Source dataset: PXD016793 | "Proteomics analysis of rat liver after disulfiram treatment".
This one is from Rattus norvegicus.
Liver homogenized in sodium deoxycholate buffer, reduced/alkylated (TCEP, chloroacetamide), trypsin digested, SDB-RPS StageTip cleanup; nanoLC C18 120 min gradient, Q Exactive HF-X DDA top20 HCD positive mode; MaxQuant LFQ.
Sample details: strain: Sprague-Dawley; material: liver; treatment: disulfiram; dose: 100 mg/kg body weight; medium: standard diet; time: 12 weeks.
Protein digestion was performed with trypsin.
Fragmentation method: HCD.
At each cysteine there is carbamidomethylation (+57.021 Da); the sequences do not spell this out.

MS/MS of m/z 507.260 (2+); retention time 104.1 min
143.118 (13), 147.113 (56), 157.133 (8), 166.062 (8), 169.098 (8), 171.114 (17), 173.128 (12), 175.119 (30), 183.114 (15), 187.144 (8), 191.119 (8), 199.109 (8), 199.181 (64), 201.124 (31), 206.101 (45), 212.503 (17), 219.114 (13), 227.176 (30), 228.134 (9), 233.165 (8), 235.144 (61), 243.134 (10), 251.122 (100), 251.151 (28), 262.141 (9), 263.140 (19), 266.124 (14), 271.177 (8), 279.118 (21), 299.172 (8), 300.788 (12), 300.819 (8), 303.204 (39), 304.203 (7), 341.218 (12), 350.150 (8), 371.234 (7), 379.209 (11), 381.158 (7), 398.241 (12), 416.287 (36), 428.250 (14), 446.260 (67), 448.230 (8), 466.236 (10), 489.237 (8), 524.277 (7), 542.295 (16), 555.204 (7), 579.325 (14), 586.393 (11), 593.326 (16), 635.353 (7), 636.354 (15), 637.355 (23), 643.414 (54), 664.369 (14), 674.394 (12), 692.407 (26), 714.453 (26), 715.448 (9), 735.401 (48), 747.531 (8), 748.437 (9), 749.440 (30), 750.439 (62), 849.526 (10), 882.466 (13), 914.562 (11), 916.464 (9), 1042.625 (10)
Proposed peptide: MFAAFPTTK (high)
Chemical formula: C48H72N10O12S; Share of listed intensity explained: 25%; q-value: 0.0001; Residues the ladder does not order: P6-T8
Ion assignments: {"251.122": "a2", "446.260": "y4", "147.113": "y1", "735.401": "y7", "279.118": "b2", "593.326": "y5", "664.369": "y6", "428.250": "y4-H2O", "882.466": "y8", "350.150": "b3"}
Likely also present: LLIHQSLAGGIIGVK (3+), giving b2 227.176, y3 303.204, y4 416.287, y6 586.393, y7 643.414, b6 692.407, y8 714.453, y10 914.562, y11 1042.625